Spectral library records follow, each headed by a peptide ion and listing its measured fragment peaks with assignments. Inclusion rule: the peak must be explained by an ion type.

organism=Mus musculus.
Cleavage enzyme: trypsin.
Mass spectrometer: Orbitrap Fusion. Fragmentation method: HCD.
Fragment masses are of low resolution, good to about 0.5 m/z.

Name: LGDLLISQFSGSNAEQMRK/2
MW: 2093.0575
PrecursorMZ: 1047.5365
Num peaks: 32
129.06 58 y1-H2O
286.20 46 b3
371.19 29 a4
399.20 75 b4
434.36 15 y3
484.34 33 a5
494.26 18 b5-H2O
512.39 99 b5
513.36 28 b5 isotope
562.40 32 y4
625.38 35 b6
626.39 17 b6 isotope
712.37 17 b7
735.50 20 y13^2
792.07 41 y14^2
848.57 35 y15^2
905.11 44 y16^2
987.53 26 b9
991.25 29 y18^2
1038.86 81 p-H2O^2
1107.52 76 y10
1108.63 61 y10 isotope
1254.58 58 y11
1255.51 48 y11 isotope
1382.54 58 y12
1383.66 30 y12 isotope
1469.62 100 y13
1470.57 92 y13 isotope
1515.67 11 b15-NH3
1582.76 28 y14
1583.67 26 y14 isotope
1695.78 6 y15
Reliability: 0.99

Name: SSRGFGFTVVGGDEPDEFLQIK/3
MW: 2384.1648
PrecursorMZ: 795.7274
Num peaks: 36
129.05 15 y1-H2O
130.11 20 y1-NH3
147.13 16 y1
175.06 16 b2
260.22 14 y2
388.28 17 y3
495.25 47 y8^2
501.32 20 y4
502.38 5 y4 isotope
648.43 21 y5
739.34 19 b7
777.49 20 y6
822.37 30 b8-H2O
840.42 52 b8
841.38 24 b8 isotope
892.44 15 y7
939.47 100 b9
940.42 41 b9 isotope
989.51 96 y8
990.51 42 y8 isotope
1038.50 39 b10
1039.59 16 b10 isotope
1095.64 19 b11
1100.63 7 y9-H2O
1118.71 15 y9
1119.67 10 y9 isotope
1267.68 14 b13
1290.65 27 y11
1291.67 10 y11 isotope
1330.64 6 y12-NH3
1347.65 72 y12
1348.62 35 y12 isotope
1396.61 15 b14
1397.57 9 b14 isotope
1446.65 19 y13
1447.66 7 y13 isotope
Reliability: 0.99

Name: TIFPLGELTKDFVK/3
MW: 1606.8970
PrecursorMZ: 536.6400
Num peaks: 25
120.25 7 immonium F
147.15 9 y1
187.20 100 a2
215.17 32 b2
362.24 3 b3
393.26 5 y3
416.40 23 y11^3
465.52 12 y12^3
503.12 5 y13^3
518.97 8 y9^2
575.54 12 y10^2
624.09 72 y11^2
697.58 96 y12^2
737.35 4 y6
738.39 2 y6 isotope
758.39 1 b7
850.51 4 y7
851.46 2 y7 isotope
979.53 2 y8
1036.56 15 y9
1037.58 10 y9 isotope
1100.61 2 b10
1101.58 2 b10 isotope
1149.63 9 y10
1150.61 6 y10 isotope
Reliability: 0.99